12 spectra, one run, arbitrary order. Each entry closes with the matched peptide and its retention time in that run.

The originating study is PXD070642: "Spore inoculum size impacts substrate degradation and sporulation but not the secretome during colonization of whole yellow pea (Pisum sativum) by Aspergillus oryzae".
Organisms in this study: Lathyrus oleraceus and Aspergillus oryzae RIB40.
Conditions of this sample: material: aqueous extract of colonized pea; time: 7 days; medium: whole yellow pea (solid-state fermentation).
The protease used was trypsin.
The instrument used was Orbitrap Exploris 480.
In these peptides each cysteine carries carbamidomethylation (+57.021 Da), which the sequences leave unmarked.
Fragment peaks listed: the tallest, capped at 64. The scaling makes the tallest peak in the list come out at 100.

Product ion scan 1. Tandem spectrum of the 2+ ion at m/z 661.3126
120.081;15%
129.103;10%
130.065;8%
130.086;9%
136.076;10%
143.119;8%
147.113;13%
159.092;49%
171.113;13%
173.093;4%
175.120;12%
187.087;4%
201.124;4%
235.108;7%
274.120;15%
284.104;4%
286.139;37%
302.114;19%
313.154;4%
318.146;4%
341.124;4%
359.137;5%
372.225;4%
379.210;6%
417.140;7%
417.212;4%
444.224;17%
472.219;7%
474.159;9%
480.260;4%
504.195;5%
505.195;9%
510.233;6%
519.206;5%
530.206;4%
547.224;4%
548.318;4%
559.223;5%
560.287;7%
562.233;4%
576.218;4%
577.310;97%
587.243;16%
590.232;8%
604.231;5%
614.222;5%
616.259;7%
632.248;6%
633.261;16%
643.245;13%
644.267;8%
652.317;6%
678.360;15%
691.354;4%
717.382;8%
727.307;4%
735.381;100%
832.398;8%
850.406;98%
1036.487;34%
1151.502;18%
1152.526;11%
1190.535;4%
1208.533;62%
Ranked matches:
1. IGDWDGTPTGFR [confident, 99%]
Fragment annotation:
  175.12 y1
  379.21 y3
  480.26 y4
  577.31 y5
  678.36 y6
  735.38 y7
  850.41 y8
  1036.49 y9
  1151.50 y10
  1208.53 y11
  171.11 b2
  286.14 b3
  472.22 b4
  587.24 b5
  644.27 b6
  560.29 y5-NH3
  832.40 y8-H2O
  510.23 y9-NH3 2+
  1190.54 y11-H2O
  727.31 b7-H2O
  143.12 a2
  444.22 a4
  274.12 int DW-CO
  302.11 int DW
  359.14 int GDW
  417.14 int DWD
  474.16 int GDWD
  120.08 immonium F
  159.09 immonium W
tR = 52.8 min

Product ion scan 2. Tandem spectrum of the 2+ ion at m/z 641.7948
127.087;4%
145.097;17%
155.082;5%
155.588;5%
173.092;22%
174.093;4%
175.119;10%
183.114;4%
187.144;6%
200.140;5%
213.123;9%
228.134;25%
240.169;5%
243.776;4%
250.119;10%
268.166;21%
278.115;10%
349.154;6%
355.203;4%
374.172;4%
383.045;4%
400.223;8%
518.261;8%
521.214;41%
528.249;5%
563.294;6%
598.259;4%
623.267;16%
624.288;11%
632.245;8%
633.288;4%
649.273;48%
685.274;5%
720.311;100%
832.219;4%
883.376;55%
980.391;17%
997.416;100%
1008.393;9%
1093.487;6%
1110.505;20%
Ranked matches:
1. ATINYAQGCER [confident, 99%]
Fragment annotation:
  175.12 y1
  521.21 y4
  649.27 y5
  720.31 y6
  883.38 y7
  997.42 y8
  1110.51 y9
  173.09 b2
  400.22 b4
  632.25 y5-NH3
  980.39 y8-NH3
  155.08 b2-H2O
  268.17 b3-H2O
  145.10 a2
  633.29 parent-NH3 2+
  200.14 int IN-CO
  228.13 int IN
  250.12 int NY-CO
  278.12 int NY
  349.15 int NYA
  174.09 b2 iso1
tR = 26.0 min

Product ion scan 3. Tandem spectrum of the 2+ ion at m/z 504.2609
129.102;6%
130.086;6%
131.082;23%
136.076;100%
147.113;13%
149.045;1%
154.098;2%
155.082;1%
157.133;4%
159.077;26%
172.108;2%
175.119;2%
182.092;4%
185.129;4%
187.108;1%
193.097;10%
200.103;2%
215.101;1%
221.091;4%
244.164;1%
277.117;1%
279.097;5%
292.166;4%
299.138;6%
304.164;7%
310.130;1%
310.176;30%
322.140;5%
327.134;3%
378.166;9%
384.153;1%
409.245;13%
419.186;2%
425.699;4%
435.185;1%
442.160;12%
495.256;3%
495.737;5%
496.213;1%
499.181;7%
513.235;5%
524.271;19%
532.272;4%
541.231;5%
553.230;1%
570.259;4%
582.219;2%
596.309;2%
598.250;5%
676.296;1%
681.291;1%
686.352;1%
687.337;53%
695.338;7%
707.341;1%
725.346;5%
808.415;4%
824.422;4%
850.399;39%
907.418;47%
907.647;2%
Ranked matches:
1. QAIYLDER [confident, 99%]
Fragment annotation:
  175.12 y1
  304.16 y2
  419.19 y3
  532.27 y4
  695.34 y5
  808.42 y6
  200.10 b2
  182.09 b2-H2O
  686.35 b6-H2O
  687.34 b6-NH3
  172.11 a2
  495.26 parent-H2O 2+
  136.08 immonium Y
Likely co-fragmented peptide: TGYYDVYK (2+), giving y1 147.11, b2 159.08, y2 310.18, b3 322.14, y3 409.25, y4 524.27, y6 850.40, y7 907.42
tR = 36.5 min

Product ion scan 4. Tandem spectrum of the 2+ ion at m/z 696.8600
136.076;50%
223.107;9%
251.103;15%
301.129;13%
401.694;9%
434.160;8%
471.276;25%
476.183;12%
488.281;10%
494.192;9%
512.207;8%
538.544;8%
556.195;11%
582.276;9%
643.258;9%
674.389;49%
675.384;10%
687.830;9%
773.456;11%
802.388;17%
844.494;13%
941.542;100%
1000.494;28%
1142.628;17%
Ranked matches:
1. YSSNPAVSVAELR [confident, 99%]
Fragment annotation:
  488.28 y4
  674.39 y6
  773.46 y7
  844.49 y8
  941.54 y9
  471.28 y9 2+
  1142.63 y11
  251.10 b2
  434.16 b4-H2O
  223.11 a2
  136.08 immonium Y
tR = 48.2 min

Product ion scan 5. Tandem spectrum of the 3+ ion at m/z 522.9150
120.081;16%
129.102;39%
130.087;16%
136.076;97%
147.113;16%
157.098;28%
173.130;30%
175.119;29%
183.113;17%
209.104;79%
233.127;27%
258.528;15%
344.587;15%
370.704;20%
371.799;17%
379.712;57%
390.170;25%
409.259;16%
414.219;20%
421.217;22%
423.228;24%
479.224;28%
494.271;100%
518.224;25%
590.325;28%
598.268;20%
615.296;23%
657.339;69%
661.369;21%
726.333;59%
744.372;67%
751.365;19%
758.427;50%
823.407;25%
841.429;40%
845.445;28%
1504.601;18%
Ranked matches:
1. AHPYEQPSYGVYR [confident, 99%]
Fragment annotation:
  175.12 y1
  494.27 y4
  657.34 y5
  744.37 y6
  841.43 y7
  421.22 y7 2+
  209.10 b2
  598.27 b5
  726.33 b6
  615.30 b11 2+
  823.41 y7-H2O
  129.10 int GV-CO
  157.10 int GV
  390.17 int PYE
  518.22 int PYEQ
  136.08 immonium Y
tR = 32.5 min

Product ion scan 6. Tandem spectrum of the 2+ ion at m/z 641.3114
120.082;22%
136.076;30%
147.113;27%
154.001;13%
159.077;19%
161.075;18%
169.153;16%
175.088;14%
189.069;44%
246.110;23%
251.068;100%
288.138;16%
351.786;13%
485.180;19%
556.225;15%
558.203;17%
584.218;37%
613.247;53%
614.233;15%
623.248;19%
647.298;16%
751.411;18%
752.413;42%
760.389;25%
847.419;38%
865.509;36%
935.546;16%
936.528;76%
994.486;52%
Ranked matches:
1. GMVFSIDAQGEK [confident, 99%]
Fragment annotation:
  147.11 y1
  647.30 y6
  760.39 y7
  847.42 y8
  994.49 y9
  189.07 b2
  288.14 b3
  161.08 a2
  120.08 immonium F
tR = 52.7 min

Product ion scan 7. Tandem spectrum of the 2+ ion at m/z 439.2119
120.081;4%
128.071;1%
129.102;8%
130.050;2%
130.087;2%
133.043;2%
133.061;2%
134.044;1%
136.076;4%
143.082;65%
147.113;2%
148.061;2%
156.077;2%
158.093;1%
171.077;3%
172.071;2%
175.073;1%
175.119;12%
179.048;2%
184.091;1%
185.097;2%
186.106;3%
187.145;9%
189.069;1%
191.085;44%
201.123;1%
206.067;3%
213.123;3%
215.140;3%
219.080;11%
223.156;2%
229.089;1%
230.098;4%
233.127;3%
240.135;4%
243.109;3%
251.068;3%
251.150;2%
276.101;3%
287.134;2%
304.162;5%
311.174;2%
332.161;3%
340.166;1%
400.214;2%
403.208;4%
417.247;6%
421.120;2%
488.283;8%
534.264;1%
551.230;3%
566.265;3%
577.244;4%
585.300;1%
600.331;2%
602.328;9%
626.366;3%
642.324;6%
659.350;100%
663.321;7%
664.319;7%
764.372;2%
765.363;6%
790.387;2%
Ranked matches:
1. SMGNALER [confident, 99%]
Fragment annotation:
  175.12 y1
  304.16 y2
  417.25 y3
  488.28 y4
  602.33 y5
  659.35 y6
  790.39 y7
  219.08 b2
  276.10 b3
  158.09 y1-NH3
  287.13 y2-NH3
  585.30 y5-NH3
  642.32 y6-NH3
  191.09 a2
  172.07 int GN
  189.07 int MG
  243.11 int GNA
tR = 24.7 min

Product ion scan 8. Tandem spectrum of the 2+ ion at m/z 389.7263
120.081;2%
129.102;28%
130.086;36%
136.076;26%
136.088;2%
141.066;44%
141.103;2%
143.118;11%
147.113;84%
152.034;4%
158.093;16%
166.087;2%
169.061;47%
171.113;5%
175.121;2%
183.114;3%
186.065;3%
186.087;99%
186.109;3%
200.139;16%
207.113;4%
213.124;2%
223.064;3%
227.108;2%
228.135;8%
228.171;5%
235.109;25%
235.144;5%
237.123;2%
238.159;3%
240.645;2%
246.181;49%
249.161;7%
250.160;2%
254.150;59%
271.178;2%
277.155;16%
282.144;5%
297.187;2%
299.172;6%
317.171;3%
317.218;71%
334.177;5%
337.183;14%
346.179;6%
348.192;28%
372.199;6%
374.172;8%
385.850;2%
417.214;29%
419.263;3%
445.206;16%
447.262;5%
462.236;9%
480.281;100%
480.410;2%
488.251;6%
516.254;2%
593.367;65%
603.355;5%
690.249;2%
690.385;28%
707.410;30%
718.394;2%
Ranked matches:
1. ANIYAVK [confident, 99%]
Fragment annotation:
  147.11 y1
  246.18 y2
  317.22 y3
  480.28 y4
  240.65 y4 2+
  593.37 y5
  297.19 y5 2+
  707.41 y6
  186.09 b2
  299.17 b3
  462.24 b4
  129.10 y1-H2O
  130.09 y1-NH3
  228.17 y2-H2O
  690.39 y6-NH3
  169.06 b2-NH3
  282.14 b3-NH3
  445.21 b4-NH3
  158.09 a2
  271.18 a3
  143.12 int AV-CO
  171.11 int AV
  200.14 int NI-CO
  207.11 int YA-CO
  228.14 int NI
  235.11 int YA
  249.16 int IY-CO
  277.16 int IY
  334.18 int YAV
  348.19 int IYA
  447.26 int IYAV
  136.08 immonium Y
tR = 28.1 min

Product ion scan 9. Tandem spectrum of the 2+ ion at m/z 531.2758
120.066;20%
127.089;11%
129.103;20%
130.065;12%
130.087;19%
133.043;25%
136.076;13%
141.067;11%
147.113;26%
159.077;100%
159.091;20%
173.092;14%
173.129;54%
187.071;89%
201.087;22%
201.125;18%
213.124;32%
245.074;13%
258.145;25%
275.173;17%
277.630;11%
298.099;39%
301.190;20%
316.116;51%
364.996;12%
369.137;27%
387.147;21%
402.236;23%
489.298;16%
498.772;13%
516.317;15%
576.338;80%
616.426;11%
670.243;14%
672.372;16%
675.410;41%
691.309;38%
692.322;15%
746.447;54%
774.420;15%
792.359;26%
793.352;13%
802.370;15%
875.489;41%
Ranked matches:
1. DAEAVSTLQK [confident, 99%]
Fragment annotation:
  147.11 y1
  275.17 y2
  489.30 y4
  576.34 y5
  675.41 y6
  746.45 y7
  875.49 y8
  187.07 b2
  316.12 b3
  387.15 b4
  129.10 y1-H2O
  130.09 y1-NH3
  258.15 y2-NH3
  298.10 b3-H2O
  369.14 b4-H2O
  159.08 a2
  173.09 int AE-CO
  201.09 int AE
tR = 25.9 min

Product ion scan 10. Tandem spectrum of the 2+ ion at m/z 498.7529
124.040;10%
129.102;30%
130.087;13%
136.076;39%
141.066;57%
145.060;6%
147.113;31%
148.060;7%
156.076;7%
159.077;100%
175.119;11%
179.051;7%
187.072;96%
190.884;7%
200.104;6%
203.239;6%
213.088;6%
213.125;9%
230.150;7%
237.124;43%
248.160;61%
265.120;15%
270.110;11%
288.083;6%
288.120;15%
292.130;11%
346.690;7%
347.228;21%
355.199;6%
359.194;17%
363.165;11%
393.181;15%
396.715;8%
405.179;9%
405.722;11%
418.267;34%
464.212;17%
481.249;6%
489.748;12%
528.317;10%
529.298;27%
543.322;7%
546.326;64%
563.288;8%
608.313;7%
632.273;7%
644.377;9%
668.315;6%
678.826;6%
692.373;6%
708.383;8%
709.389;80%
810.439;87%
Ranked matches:
1. GETYQAVTK [confident, 99%]
Fragment annotation:
  147.11 y1
  248.16 y2
  347.23 y3
  418.27 y4
  546.33 y5
  709.39 y6
  355.20 y6 2+
  810.44 y7
  405.72 y7 2+
  187.07 b2
  288.12 b3
  129.10 y1-H2O
  130.09 y1-NH3
  230.15 y2-H2O
  528.32 y5-H2O
  529.30 y5-NH3
  396.72 y7-H2O 2+
  270.11 b3-H2O
  632.27 b6-H2O
  159.08 a2
  489.75 parent-H2O 2+
  200.10 int QA
  237.12 int TY-CO
  265.12 int TY
  292.13 int YQ
  363.17 int YQA
  464.21 int TYQA
  136.08 immonium Y
tR = 21.0 min

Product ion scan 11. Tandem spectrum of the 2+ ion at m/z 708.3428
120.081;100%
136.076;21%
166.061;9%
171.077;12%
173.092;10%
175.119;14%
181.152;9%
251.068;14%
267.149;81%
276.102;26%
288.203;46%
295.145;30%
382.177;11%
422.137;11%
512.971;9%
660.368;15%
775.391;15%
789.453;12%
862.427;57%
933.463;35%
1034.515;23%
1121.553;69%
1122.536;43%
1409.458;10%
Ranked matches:
1. FFSTASDSAVDLR [confident, 99%]
Fragment annotation:
  175.12 y1
  288.20 y2
  660.37 y6
  775.39 y7
  862.43 y8
  933.46 y9
  1034.52 y10
  1121.55 y11
  295.15 b2
  382.18 b3
  267.15 a2
  173.09 int TA
  120.08 immonium F
tR = 51.2 min

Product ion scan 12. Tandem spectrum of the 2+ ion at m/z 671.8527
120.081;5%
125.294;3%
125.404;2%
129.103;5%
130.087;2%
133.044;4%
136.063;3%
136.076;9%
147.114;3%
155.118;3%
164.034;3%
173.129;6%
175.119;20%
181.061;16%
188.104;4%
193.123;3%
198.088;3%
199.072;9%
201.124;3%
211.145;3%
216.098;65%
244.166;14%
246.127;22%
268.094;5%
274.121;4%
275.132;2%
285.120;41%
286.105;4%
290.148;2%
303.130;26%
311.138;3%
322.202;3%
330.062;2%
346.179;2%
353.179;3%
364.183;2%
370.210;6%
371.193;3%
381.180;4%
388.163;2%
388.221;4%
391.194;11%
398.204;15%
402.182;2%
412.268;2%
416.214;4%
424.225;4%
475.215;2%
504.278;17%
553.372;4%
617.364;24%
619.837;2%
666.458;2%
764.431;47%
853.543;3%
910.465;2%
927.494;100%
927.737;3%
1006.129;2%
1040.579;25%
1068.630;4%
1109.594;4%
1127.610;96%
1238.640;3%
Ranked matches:
1. SQSIYFLLTDR [confident, 99%]
Fragment annotation:
  175.12 y1
  290.15 y2
  391.19 y3
  504.28 y4
  617.36 y5
  764.43 y6
  927.49 y7
  1040.58 y8
  1127.61 y9
  216.10 b2
  303.13 b3
  416.21 b4
  910.47 y7-NH3
  1109.59 y9-H2O
  1238.64 y10-NH3
  198.09 b2-H2O
  199.07 b2-NH3
  285.12 b3-H2O
  286.11 b3-NH3
  398.20 b4-H2O
  188.10 a2
  275.13 a3
  388.22 a4
  173.13 int SI-CO
  201.12 int SI
  311.14 int YF
  424.23 int IYF
  120.08 immonium F
  136.08 immonium Y
tR = 76.5 min